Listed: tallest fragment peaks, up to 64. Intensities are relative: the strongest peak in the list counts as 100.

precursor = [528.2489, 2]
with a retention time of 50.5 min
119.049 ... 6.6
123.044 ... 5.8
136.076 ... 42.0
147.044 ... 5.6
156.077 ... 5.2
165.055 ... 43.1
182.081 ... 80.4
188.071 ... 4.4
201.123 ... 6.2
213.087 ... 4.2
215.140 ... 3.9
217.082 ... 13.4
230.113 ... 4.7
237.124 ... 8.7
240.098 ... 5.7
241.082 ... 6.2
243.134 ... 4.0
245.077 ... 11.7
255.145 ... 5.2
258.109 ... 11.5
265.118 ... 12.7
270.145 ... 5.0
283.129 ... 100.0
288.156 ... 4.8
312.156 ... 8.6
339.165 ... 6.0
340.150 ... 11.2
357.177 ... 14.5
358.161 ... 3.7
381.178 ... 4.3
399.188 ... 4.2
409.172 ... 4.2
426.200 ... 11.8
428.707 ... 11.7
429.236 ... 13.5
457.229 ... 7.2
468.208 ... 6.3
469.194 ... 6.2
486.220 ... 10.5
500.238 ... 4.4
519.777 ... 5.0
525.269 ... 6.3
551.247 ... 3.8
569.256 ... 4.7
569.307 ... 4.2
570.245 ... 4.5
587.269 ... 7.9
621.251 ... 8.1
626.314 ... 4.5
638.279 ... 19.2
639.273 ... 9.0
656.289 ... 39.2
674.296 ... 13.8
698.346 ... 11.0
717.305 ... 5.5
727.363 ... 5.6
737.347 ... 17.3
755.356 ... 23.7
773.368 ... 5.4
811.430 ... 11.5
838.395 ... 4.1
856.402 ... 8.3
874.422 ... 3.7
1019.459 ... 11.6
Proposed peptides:
1. QEVETSVTY | 99%
Mods: none
Monoisotopic mass: 1054.4819 Da
Precursor error: +1.3 ppm
Backbone bonds with an ion: 7 of 8
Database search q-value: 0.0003
Measured neutral mass: 1054.483 Da
Annotation: {"136.076": "Y immonium", "182.081": "y1", "201.123": "VT internal", "230.113": "a2", "240.098": "b2-H2O", "241.082": "b2-NH3", "258.109": "b2", "265.118": "y2-H2O", "270.145": "TSV-H2O internal", "283.129": "y2", "288.156": "TSV internal", "339.165": "b3-H2O", "340.150": "b3-NH3", "357.177": "b3", "358.161": "EVE internal", "468.208": "b4-H2O", "469.194": "b4-NH3", "486.220": "b4", "569.256": "b5-H2O", "570.245": "b5-NH3", "587.269": "b5", "656.289": "b6-H2O", "674.296": "b6", "755.356": "b7-H2O", "773.368": "b7", "856.402": "b8-H2O", "874.422": "b8"}

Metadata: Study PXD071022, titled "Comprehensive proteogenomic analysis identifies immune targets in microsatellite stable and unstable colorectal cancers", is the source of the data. Organism of origin: Homo sapiens. Conditions of this sample: material: primary tumor tissue (large intestine); clinical group: colorectal adenocarcinoma; extract: HLA class I peptides (W6/32 immunoprecipitation). No protease was added before measurement. The spectra were recorded on Orbitrap Ascend.